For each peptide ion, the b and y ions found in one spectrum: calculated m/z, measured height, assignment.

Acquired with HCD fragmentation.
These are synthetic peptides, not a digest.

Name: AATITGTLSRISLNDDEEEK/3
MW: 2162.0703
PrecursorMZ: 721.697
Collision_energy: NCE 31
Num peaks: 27
143.081 13 b_2
147.113 10 y_1
244.129 27 b_3
276.155 15 y_2
357.213 3 b_4
405.198 5 y_3
458.261 3 b_5
534.241 8 y_4
616.330 3 b_7
649.268 8 y_5
674.323 2 y_11^2
717.839 7 y_12^2
729.414 4 b_8
764.294 3 y_6
774.381 8 y_13^2
816.446 2 b_9
824.905 9 y_14^2
853.416 48 y_15^2
878.337 6 y_7
903.939 100 y_16^2
960.481 15 y_17^2
972.547 1 b_10
991.421 2 y_8
1011.005 13 y_18^2
1046.524 1 y_19^2
1078.453 4 y_9
1191.538 1 y_10

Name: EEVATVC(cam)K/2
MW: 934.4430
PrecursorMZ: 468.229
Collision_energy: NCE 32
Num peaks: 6
147.113 65 y_1
307.143 100 y_2
406.212 15 y_3
507.260 64 y_4
578.297 64 y_5
677.365 23 y_6

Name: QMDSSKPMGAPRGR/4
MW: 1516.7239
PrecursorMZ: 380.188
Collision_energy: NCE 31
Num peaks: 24
130.085 1 y_3^3
175.119 2 y_1
232.140 1 y_2
243.151 1 y_4^2
260.106 1 b_2
278.669 1 y_5^2
281.154 8 y_8^3
307.180 9 y_6^2
323.852 1 y_9^3
352.863 1 y_10^3
372.700 18 y_7^2
375.133 1 b_3
381.873 6 y_11^3
420.216 11 y_12^3
421.227 100 y_8^2
463.896 1 y_13^3
485.274 6 y_9^2
528.790 6 y_10^2
556.331 1 y_5
572.306 3 y_11^2
613.353 3 y_6
629.820 2 y_12^2
744.393 2 y_7
841.446 1 y_8

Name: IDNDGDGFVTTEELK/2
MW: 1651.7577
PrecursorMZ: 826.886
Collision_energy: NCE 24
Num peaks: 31
147.113 13 y_1
229.118 30 b_2
260.197 17 y_2
343.161 16 b_3
389.239 16 y_3
458.188 35 b_4
515.210 5 b_5
518.282 18 y_4
598.296 1 y_11^2
619.330 34 y_5
630.237 22 b_6
655.809 2 y_12^2
687.258 4 b_7
712.831 36 y_13^2
720.377 100 y_6
770.344 15 y_14^2
819.446 88 y_7
834.326 14 b_8
933.395 11 b_9
966.514 24 y_8
1023.536 86 y_9
1034.443 4 b_10
1135.490 1 b_11
1138.563 31 y_10
1195.584 73 y_11
1264.533 2 b_12
1310.611 33 y_12
1393.575 4 b_13
1424.654 23 y_13
1506.659 3 b_14
1539.681 21 y_14

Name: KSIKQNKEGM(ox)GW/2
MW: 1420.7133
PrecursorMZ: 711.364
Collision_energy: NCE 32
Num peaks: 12
262.119 53 y_2
329.218 59 b_3
409.154 47 y_3
457.313 100 b_4
580.808 67 b_10^2
609.319 75 b_11^2
647.316 60 y_11^2
837.356 43 y_7
965.415 65 y_8
1013.574 37 b_9
1093.510 99 y_9
1293.626 52 y_11

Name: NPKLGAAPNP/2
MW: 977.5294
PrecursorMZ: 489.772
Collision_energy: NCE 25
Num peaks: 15
116.071 82 y_1
212.103 53 b_2
230.114 6 y_2
327.166 40 y_3
340.198 3 b_3
375.219 19 b_8^2
398.203 9 y_4
432.240 15 b_9^2
453.282 7 b_4
510.303 2 b_5
581.341 11 b_6
652.378 100 b_7
749.430 11 b_8
767.441 3 y_8
863.473 75 b_9

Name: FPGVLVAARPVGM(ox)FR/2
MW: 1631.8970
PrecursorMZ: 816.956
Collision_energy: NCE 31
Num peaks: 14
175.119 100 y_1
245.128 31 b_2
302.150 43 b_3
322.187 27 y_2
401.218 62 b_4
514.302 65 b_5
613.371 43 b_6
684.408 20 b_7
694.895 22 y_13^2
722.365 64 y_6
743.422 20 y_14^2
755.445 29 b_8
911.546 64 b_9
1458.793 22 b_14

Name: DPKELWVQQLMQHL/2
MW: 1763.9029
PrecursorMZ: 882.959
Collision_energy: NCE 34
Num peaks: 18
132.102 21 y_1
213.087 25 b_2
269.161 100 y_2
341.182 22 b_3
397.219 15 y_3
470.225 47 b_4
528.260 28 y_4
583.309 16 b_5
641.344 27 y_5
769.388 33 b_6
769.403 33 y_6
776.919 13 y_12^2
825.445 42 y_13^2
897.461 28 y_7
996.515 40 b_8
996.530 40 y_8
1182.609 36 y_9
1295.693 12 y_10